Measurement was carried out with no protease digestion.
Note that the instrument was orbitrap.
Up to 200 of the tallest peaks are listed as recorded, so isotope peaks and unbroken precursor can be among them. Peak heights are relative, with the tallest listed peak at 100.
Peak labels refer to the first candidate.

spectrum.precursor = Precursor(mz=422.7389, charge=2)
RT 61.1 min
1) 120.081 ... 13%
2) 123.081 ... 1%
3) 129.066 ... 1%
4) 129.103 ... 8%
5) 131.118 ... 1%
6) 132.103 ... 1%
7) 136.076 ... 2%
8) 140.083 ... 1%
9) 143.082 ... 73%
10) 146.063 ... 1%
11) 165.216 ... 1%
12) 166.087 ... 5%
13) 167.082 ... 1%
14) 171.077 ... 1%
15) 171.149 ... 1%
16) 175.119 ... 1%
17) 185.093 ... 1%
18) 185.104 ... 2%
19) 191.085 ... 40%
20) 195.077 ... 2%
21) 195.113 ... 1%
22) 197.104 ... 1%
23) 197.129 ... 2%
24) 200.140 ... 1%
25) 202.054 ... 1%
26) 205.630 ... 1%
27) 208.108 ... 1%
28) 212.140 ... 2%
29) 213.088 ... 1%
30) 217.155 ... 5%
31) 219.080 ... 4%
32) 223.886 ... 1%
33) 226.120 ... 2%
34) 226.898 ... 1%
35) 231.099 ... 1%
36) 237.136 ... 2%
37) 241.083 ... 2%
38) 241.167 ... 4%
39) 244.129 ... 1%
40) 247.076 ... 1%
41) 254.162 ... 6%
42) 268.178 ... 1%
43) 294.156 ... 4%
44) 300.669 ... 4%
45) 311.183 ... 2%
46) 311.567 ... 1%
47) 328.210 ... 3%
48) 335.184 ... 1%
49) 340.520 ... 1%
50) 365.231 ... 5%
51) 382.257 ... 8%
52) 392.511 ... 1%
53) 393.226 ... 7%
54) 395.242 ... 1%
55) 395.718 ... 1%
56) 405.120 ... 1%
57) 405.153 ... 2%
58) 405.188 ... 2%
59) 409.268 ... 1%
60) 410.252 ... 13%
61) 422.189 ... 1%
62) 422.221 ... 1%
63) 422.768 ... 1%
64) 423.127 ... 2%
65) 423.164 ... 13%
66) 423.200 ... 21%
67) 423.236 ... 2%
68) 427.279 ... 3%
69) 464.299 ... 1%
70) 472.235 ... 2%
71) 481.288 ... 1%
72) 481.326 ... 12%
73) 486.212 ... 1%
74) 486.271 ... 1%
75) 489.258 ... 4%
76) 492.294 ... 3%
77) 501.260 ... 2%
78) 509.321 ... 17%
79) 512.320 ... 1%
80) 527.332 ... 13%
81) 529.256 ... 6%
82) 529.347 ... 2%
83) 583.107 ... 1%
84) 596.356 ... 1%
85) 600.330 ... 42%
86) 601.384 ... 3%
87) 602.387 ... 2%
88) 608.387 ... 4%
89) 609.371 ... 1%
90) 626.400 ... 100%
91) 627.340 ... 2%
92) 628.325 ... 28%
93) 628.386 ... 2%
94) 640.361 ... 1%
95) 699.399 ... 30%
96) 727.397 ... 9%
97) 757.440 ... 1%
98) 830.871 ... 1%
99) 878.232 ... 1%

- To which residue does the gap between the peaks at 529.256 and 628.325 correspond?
  The peaks are 99.069 apart, matching valine (V) with residue mass 99.068.

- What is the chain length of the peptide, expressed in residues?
  Residues: 8.

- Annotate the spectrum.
  217.155: y2+, 529.347: y5+, 626.400: y6+, 757.440: y7+, 219.080: b2+, 472.235: b4+, 529.256: b5+, 628.325: b6+, 727.397: b7+, 512.320: y5-NH3+, 609.371: y6-NH3+, 191.085: a2+, 501.260: a5+, 600.330: a6+, 699.399: a7+, 311.183: int PRG, 410.252: int PRGV, 509.321: int PRGVV

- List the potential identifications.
  1. SMPRGVVV | 99%